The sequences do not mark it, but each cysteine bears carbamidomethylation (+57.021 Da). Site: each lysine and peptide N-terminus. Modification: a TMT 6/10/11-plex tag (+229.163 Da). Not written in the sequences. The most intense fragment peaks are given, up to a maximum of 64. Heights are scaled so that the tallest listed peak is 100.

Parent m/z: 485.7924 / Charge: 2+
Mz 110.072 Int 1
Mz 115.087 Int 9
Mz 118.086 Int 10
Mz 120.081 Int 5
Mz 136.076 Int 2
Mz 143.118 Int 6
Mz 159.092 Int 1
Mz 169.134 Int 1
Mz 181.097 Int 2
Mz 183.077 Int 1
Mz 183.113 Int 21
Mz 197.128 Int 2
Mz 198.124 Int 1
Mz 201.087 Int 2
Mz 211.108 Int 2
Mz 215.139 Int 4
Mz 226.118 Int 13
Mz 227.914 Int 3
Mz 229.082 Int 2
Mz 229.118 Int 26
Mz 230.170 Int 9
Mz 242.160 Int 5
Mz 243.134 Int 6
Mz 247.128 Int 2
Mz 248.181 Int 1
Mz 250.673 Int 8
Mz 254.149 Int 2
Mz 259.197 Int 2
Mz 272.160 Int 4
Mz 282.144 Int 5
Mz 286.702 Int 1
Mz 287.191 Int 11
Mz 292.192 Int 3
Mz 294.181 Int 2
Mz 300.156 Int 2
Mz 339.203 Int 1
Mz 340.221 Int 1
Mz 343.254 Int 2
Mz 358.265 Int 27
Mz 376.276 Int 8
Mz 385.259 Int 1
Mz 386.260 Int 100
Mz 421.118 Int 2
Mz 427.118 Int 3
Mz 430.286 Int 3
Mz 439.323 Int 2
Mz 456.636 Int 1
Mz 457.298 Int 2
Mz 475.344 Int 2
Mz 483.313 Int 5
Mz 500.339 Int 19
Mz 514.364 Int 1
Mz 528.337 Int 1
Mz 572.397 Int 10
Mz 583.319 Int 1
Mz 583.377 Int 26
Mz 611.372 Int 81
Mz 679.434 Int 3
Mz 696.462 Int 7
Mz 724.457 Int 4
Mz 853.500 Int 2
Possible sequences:
  GVPQIEV (0.98)
Modifications: only the fixed ones
Chemical formula: C41[13C]4H76N9[15N]O13
Calculated mass: 969.5698 Da
Cleavages seen: 6 of 6
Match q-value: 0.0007
Measured neutral mass: 969.570 Da
Termini: one end was not made by the enzyme
Residues the ladder does not order: none
Labelled peaks: 118.086 y1, 247.128 y2, 287.191 b1, 386.260 b2, 483.313 b3, 611.372 b4, 724.457 b5, 853.500 b6, 229.118 y2-H2O, 259.197 a1, 358.265 a2, 583.377 a4, 696.462 a5, 169.134 internal-VP-CO, 197.128 internal-VP, 198.124 internal-PQ-CO, 215.139 internal-IE-CO, 226.118 internal-PQ, 243.134 internal-IE, 339.203 internal-PQI, 230.170 cleaved tag

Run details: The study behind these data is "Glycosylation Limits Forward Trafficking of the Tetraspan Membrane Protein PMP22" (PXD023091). Sample organism: Homo sapiens. Experimental condition: strain: HEK293; material: cell lysate; treatment: anti-myc co-immunoprecipitation (PMP22 bait); extract: anti-myc immunoprecipitate; method: TMT 6-plex, MudPIT LC-MS/MS. Proteins were proteolysed with trypsin. Fragmentation type: HCD.